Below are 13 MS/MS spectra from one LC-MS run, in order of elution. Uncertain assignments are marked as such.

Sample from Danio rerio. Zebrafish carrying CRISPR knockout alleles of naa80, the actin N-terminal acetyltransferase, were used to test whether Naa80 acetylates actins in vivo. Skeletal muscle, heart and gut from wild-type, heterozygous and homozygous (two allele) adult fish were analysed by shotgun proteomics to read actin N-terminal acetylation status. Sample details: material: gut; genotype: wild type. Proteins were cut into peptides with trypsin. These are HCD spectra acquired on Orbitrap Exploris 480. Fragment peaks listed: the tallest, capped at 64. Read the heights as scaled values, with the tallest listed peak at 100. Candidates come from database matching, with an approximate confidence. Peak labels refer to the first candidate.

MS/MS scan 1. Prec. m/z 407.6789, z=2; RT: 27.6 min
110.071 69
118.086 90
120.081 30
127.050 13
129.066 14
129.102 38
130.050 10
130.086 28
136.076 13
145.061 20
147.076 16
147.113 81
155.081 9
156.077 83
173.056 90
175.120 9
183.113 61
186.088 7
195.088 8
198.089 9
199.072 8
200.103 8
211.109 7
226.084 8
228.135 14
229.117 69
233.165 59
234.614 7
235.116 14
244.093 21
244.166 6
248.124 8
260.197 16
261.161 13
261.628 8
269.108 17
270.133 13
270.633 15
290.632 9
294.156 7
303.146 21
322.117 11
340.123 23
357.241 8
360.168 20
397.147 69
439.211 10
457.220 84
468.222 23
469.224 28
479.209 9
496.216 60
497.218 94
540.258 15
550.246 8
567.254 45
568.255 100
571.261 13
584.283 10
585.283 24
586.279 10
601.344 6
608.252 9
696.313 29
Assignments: 156.077 -> y1 | 303.146 -> y2 | 360.168 -> y3 | 457.220 -> y4 | 571.261 -> y5 | 173.056 -> b2 | 244.093 -> b3 | 439.211 -> y4-H2O | 226.084 -> b3-H2O | 340.123 -> b4-H2O | 145.061 -> a2 | 110.071 -> H immonium | 120.081 -> F immonium
ID: DGANPGFH
Probability correct: 99%
Alternatives: -

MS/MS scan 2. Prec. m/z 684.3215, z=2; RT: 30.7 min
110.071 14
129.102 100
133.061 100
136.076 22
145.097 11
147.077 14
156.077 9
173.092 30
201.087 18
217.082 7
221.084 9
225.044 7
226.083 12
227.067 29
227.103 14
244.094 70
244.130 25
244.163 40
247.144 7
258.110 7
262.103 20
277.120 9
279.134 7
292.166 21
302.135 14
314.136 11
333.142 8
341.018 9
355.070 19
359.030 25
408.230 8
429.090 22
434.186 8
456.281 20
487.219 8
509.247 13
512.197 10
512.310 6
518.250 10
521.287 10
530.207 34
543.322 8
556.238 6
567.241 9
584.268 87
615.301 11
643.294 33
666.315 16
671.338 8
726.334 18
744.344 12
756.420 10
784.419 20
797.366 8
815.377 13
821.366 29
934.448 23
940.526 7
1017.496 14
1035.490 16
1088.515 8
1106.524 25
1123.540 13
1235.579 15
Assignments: 133.061 -> y1 | 262.103 -> y2 | 333.142 -> y3 | 434.186 -> y4 | 292.166 -> b2 | 821.366 -> b7 | 934.448 -> b8 | 1035.490 -> b9 | 518.250 -> b9²⁺ | 1106.524 -> b10 | 1235.579 -> b11 | 244.094 -> y2-H2O | 1017.496 -> b9-H2O | 509.247 -> b9-H2O²⁺ | 1088.515 -> b10-H2O | 302.135 -> int(TAE) | 314.136 -> int(PES) | 530.207 -> int(PESSE) | 643.294 -> int(PESSEI) | 136.076 -> Y immonium
ID: YKPESSEITAEN
Probability correct: 99%
Alternatives: -

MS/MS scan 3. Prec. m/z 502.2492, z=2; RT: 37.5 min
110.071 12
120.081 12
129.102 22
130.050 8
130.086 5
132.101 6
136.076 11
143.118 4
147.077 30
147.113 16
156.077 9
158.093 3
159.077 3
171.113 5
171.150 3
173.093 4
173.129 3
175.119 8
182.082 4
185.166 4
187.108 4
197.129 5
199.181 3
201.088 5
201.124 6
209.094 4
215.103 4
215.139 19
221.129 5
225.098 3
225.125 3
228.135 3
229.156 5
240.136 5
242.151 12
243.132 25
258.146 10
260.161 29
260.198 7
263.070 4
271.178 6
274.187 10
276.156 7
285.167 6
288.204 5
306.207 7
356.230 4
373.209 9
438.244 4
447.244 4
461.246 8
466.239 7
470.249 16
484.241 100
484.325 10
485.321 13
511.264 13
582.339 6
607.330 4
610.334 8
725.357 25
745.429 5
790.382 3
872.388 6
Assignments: 132.101 -> y1 | 285.167 -> b2 | 511.264 -> b4 | 610.334 -> b5 | 725.357 -> b6 | 872.388 -> b7 | 215.139 -> y2-CH4SO | 582.339 -> a5 | 470.249 -> precursor-CH4SO²⁺
ID: RQPEVDM(+15.99)L
Probability correct: 70%
Alternatives: something else, 30%

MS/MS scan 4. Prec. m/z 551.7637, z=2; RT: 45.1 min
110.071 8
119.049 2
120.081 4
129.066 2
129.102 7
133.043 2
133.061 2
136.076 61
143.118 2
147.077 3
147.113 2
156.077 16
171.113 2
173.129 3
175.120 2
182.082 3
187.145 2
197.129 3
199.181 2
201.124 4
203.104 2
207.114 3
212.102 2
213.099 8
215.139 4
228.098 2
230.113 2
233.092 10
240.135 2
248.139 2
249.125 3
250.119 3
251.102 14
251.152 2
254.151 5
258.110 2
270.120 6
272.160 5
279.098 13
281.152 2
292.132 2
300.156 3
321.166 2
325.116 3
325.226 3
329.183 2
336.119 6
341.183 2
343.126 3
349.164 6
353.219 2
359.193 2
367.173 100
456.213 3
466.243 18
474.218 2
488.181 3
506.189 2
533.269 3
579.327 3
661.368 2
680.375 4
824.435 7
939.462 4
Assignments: 156.077 -> y1 | 213.099 -> y2 | 270.120 -> y3 | 367.173 -> y4 | 466.243 -> y5 | 579.327 -> y6 | 680.375 -> y7 | 824.435 -> y9 | 939.462 -> y10 | 279.098 -> b2 | 336.119 -> b3 | 349.164 -> y4-H2O | 506.189 -> b5-H2O | 251.102 -> a2 | 187.145 -> int(TI-CO) | 197.129 -> int(VP) | 212.102 -> int(PGG) | 215.139 -> int(TI) | 254.151 -> int(VPG) | 359.193 -> int(GSTI) | 110.071 -> H immonium | 136.076 -> Y immonium
ID: YDGSTIVPGGH
Probability correct: 99%
Alternatives: -

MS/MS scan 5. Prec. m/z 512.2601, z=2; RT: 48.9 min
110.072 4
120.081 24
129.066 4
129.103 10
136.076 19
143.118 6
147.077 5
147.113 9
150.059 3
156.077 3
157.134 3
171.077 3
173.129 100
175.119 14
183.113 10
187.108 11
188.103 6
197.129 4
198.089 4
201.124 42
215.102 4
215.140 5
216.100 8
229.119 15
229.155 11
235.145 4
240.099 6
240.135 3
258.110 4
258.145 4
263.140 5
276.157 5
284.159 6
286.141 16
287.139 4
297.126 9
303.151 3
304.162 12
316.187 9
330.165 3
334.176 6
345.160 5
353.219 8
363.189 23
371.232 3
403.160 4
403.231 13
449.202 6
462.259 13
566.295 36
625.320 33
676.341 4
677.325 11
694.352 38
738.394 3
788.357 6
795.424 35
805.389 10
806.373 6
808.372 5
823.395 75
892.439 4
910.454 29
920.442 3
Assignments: 175.119 -> y1 | 304.162 -> y2 | 403.231 -> y3 | 566.295 -> y4 | 694.352 -> y5 | 823.395 -> y6 | 201.124 -> b2 | 330.165 -> b3 | 287.139 -> y2-NH3 | 676.341 -> y5-H2O | 677.325 -> y5-NH3 | 805.389 -> y6-H2O | 806.373 -> y6-NH3 | 183.113 -> b2-H2O | 173.129 -> a2 | 229.119 -> int(VE) | 235.145 -> int(YV-CO) | 240.099 -> int(EQ-H2O) | 258.110 -> int(EQ) | 263.140 -> int(YV) | 136.076 -> Y immonium
ID: SLEQYVER
Probability correct: 99%
Alternatives: -

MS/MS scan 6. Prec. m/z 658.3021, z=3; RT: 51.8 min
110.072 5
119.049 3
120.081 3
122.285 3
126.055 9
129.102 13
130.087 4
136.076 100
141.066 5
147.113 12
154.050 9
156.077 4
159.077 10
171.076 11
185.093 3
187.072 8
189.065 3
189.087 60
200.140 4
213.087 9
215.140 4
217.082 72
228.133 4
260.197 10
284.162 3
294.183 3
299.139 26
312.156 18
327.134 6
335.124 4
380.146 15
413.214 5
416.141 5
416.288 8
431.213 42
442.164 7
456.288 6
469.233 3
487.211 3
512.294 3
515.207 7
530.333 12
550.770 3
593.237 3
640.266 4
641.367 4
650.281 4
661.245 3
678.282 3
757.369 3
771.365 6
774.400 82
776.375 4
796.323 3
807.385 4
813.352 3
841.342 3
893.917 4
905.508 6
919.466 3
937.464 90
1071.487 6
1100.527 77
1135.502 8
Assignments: 776.375 -> y7 | 771.365 -> y14²⁺ | 893.917 -> y17²⁺ | 187.072 -> b2 | 1071.487 -> y10-CH4SO | 159.077 -> a2 | 110.072 -> H immonium
ID: GESSAGLVHPM(+15.99)DGIGDVC(+57.02)R
Probability correct: 25%
Alternatives: something else, 75%

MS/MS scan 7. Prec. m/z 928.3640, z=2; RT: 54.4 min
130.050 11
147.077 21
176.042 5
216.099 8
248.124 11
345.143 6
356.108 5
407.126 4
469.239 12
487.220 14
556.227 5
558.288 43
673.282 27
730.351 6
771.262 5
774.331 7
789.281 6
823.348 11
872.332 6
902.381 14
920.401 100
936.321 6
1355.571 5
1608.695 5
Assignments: 147.077 -> y1 | 248.124 -> y2 | 823.348 -> y7 | 920.401 -> y8 | 216.099 -> b2 | 345.143 -> b3 | 789.281 -> b7 | 936.321 -> b8 | 130.050 -> y1-NH3 | 902.381 -> y8-H2O | 872.332 -> b8-CH4SO | 487.220 -> int(PPYE) | 673.282 -> int(PPYEAD)
ID: SQEDEEAM(+15.99)PPYEADTQ
Probability correct: 90%
Alternatives: -

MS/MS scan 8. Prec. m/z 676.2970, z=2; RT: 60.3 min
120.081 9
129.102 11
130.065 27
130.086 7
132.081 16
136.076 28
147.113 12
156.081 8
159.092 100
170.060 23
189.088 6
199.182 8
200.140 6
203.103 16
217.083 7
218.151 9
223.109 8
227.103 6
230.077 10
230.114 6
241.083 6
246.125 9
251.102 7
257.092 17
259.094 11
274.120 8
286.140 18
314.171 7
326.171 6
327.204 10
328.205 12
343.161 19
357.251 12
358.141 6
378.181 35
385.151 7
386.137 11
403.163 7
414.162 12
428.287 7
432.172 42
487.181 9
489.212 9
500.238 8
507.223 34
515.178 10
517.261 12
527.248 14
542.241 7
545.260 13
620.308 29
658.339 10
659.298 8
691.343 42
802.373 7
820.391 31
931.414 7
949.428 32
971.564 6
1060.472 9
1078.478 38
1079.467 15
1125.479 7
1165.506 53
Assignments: 147.113 -> y1 | 218.151 -> y2 | 378.181 -> y3 | 507.223 -> y4 | 620.308 -> y5 | 691.343 -> y6 | 820.391 -> y7 | 949.428 -> y8 | 1078.478 -> y9 | 1165.506 -> y10 | 274.120 -> b2 | 403.163 -> b3 | 129.102 -> y1-H2O | 130.086 -> y1-NH3 | 200.140 -> y2-H2O | 489.212 -> y4-H2O | 802.373 -> y7-H2O | 931.414 -> y8-H2O | 1060.472 -> y9-H2O | 385.151 -> b3-H2O | 246.125 -> a2 | 189.088 -> int(SE-CO) | 217.083 -> int(SE) | 241.083 -> int(EE-H2O) | 259.094 -> int(EE) | 314.171 -> int(EAL) | 159.092 -> W immonium
ID: WSEEEALEC(+57.02)AK
Probability correct: 99%
Alternatives: -

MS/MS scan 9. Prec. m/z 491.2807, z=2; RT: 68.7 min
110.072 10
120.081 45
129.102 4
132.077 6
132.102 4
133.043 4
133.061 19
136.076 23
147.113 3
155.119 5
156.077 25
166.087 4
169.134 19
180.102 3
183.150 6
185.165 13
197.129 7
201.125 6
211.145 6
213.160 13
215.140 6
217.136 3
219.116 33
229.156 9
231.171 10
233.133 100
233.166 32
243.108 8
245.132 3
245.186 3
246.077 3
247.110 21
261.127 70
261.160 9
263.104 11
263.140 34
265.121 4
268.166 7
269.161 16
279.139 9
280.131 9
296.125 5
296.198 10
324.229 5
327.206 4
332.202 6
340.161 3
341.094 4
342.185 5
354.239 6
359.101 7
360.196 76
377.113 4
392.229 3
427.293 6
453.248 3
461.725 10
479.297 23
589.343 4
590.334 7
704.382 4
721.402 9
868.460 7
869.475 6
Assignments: 156.077 -> y1 | 269.161 -> y2 | 479.297 -> y4 | 721.402 -> y6 | 261.160 -> b2 | 590.334 -> y5-NH3 | 233.166 -> a2 | 324.229 -> int(PIL) | 340.161 -> int(NQP) | 453.248 -> int(NQPI) | 110.072 -> H immonium | 120.081 -> F immonium
ID: IFNQPILH
Probability correct: 75%
Alternatives: something else, 25%

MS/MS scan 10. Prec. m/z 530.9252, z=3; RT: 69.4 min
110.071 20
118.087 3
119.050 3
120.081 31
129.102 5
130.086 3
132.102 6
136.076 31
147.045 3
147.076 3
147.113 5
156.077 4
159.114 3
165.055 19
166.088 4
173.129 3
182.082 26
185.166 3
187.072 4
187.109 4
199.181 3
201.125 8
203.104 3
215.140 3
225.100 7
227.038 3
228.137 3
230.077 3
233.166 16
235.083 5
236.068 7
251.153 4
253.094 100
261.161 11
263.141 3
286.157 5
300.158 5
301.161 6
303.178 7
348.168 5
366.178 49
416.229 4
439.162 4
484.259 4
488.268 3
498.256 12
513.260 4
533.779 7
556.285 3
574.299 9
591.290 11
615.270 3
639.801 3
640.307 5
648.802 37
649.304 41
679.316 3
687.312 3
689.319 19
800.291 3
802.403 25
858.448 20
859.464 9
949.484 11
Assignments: 182.082 -> y1 | 488.268 -> b4 | 858.448 -> b8 | 498.256 -> b9²⁺ | 533.779 -> b10²⁺ | 591.290 -> b11²⁺ | 648.802 -> b12²⁺ | 639.801 -> b12-H2O²⁺ | 439.162 -> int(DHAD) | 110.071 -> H immonium | 120.081 -> F immonium | 136.076 -> Y immonium | 649.304 -> b12²⁺+i
ID: RPSFVGVDHADDLY
Probability correct: 99%
Alternatives: -

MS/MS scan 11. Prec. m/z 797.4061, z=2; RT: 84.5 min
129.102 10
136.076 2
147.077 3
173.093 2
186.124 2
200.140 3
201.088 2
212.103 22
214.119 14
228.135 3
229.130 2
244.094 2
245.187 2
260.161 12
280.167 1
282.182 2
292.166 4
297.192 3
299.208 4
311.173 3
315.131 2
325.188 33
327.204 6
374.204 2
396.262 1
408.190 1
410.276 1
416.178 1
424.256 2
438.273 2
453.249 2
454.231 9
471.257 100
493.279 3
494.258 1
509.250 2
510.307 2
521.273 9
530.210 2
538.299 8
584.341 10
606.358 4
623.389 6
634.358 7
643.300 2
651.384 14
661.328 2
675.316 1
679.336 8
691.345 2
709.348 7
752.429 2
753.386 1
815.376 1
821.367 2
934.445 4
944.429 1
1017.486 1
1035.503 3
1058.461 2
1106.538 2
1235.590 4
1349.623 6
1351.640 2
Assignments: 245.187 -> y2 | 292.166 -> b2 | 821.367 -> b7 | 934.445 -> b8 | 1035.503 -> b9 | 1106.538 -> b10 | 1235.590 -> b11 | 1349.623 -> b12 | 675.316 -> b12²⁺ | 1017.486 -> b9-H2O | 509.250 -> b9-H2O²⁺ | 136.076 -> Y immonium
ID: YKPESSEITAENII
Probability correct: 90%
Alternatives: -

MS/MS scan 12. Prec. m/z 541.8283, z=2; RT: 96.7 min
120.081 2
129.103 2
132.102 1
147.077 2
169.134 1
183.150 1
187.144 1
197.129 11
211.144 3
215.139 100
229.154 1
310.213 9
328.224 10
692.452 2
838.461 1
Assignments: 132.102 -> y1 | 838.461 -> b8
ID: KIPSVPESLL
Probability correct: 60%
Alternatives: something else, 40%

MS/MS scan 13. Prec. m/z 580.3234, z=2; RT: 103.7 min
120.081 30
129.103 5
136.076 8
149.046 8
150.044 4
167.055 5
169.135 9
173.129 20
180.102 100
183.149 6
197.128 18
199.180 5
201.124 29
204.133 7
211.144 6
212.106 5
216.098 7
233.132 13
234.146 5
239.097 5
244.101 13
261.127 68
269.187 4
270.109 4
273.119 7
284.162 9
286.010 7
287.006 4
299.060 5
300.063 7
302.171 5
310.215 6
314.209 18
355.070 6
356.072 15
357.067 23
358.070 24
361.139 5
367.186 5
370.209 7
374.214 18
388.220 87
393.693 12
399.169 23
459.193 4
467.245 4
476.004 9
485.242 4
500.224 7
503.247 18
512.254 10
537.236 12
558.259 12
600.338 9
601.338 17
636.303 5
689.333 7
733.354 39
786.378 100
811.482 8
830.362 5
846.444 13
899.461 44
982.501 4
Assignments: 234.146 -> y2 | 537.236 -> y5 | 636.303 -> y6 | 733.354 -> y7 | 367.186 -> y7²⁺ | 846.444 -> y8 | 201.124 -> b2 | 314.209 -> b3 | 811.482 -> b8 | 129.103 -> y1-H2O | 173.129 -> a2
ID: SLLLPVMGDSK
Probability correct: 99%
Alternatives: -